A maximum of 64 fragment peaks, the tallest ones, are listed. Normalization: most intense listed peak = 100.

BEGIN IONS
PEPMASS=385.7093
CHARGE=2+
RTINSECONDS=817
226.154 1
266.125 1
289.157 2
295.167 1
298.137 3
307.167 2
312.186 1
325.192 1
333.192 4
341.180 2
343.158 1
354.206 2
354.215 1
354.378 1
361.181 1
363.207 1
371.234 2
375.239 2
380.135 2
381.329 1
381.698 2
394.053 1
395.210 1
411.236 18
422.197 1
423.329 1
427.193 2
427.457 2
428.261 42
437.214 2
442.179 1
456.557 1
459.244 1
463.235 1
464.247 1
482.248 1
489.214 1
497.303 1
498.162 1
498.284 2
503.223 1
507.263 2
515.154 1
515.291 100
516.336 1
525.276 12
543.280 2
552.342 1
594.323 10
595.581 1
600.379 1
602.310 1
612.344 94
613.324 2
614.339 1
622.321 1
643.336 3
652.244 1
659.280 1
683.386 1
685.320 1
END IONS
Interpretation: SAPSGPVR
P(correct): 99%
Modifications: none; Monoisotopic mass: 769.4083 Da; Bond coverage: 5 of 7; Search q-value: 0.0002; Residues whose order the peaks leave open: P6-R8
Assigned peaks:
371.234	y3 +PVR
428.261	y4 +G
515.291	y5 +S
612.344	y6 +P
683.386	y7 +A
343.158	b4
354.215	y3-NH3
411.236	y4-NH3
333.192	y7-H2O^2
341.180	int SGPV

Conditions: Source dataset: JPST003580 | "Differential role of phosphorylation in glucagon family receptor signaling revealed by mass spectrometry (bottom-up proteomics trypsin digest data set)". Organism of origin: Homo sapiens. Experimental condition: strain: FreeStyle 293-F; material: cells; treatment: vehicle (DMSO); time: 10 min. Peptides were produced with trypsin as the protease.